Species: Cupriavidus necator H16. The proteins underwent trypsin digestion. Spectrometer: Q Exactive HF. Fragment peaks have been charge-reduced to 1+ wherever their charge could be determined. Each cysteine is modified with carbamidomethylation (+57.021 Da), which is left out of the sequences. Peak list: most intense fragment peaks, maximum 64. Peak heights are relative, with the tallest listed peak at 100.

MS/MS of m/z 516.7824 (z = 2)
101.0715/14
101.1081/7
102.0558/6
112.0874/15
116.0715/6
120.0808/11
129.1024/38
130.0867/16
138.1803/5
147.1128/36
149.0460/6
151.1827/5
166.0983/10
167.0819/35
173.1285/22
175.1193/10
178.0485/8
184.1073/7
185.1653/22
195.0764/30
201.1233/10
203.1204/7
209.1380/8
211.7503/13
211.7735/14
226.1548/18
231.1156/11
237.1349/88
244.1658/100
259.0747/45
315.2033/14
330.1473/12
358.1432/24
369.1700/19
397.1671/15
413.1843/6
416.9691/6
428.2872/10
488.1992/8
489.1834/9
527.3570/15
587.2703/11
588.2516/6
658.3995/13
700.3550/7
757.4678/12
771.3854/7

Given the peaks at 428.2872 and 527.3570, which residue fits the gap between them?
Between the peaks lies a gap of 99.0698, matching valine (V), for which the residue mass is 99.0684.

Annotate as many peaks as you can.
147.1128 → y1
244.1658 → y2
315.2033 → y3
428.2872 → y4
527.3570 → y5
658.3995 → y6
757.4678 → y7
129.1024 → y1-18
130.0867 → y1-17
226.1548 → y2-18
259.0747 → b2-17
358.1432 → b3-17
488.1992 → b4-18
489.1834 → b4-17
587.2703 → b5-18
588.2516 → b5-17
700.3550 → b6-18
771.3854 → b7-18
101.0715 → a1
203.1204 → internal VM-28
231.1156 → internal VM
101.1081 → immonium K

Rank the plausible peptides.
1. QM(ox)VMVLAPK, probability 99%

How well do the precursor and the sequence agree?
Computed m/z 516.7827, giving -0.5 ppm error.